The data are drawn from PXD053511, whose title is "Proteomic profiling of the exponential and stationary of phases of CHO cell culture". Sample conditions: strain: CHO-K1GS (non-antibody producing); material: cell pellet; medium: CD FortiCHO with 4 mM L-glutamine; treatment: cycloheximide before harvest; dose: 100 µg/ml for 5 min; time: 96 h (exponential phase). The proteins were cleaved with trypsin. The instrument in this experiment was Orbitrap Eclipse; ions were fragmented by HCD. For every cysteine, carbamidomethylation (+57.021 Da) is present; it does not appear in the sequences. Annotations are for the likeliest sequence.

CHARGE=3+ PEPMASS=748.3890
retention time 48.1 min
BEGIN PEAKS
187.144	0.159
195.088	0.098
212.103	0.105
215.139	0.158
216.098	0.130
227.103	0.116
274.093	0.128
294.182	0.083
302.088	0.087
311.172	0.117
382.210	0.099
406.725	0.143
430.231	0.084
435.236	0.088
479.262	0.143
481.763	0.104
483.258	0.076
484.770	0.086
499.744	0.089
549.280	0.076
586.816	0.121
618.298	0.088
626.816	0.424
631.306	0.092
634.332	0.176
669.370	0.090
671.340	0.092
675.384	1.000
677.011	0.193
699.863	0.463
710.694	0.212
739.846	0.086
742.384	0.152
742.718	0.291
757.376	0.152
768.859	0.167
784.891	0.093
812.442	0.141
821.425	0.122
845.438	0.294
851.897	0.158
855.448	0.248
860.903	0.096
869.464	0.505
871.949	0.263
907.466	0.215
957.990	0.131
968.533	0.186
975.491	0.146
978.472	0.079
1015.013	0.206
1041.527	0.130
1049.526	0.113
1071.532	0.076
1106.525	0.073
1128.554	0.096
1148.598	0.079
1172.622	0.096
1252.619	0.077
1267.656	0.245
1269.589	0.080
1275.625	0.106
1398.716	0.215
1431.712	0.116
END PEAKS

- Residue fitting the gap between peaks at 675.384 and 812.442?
  A difference of 137.058 is observed; it matches histidine (H), residue mass 137.059.

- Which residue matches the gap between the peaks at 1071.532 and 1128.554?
  With a residue mass of 57.021, glycine (G) matches the gap of 57.022.

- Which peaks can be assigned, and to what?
  187.144 = a2; 195.088 = internal-GH; 215.139 = b2; 216.098 = internal-TN; 227.103 = internal-PE; 294.182 = y2; 311.172 = b3-H2O; 382.210 = internal-PVNA; 406.725 = y7²⁺; 430.231 = b4; 435.236 = y8²⁺; 479.262 = y4; 483.258 = b5-H2O; 484.770 = y9²⁺; 586.816 = y11²⁺; 675.384 = y6; 677.011 = y19³⁺; 699.863 = y13²⁺; 710.694 = y20³⁺; 742.384 = precursor-H2O³⁺; 742.718 = precursor-NH3³⁺; 757.376 = y14²⁺; 784.891 = b15²⁺; 812.442 = y7; 821.425 = y15²⁺; 845.438 = b8; 869.464 = y8; 871.949 = y16²⁺; 907.466 = y17²⁺; 957.990 = y18²⁺; 968.533 = y9; 975.491 = b19²⁺; 1015.013 = y19²⁺; 1071.532 = b10; 1128.554 = b11; 1172.622 = y11; 1275.625 = b12; 1398.716 = y13; 1431.712 = b14

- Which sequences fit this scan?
  * LTNTATKDPEGFVGHPVNAFK (0.99)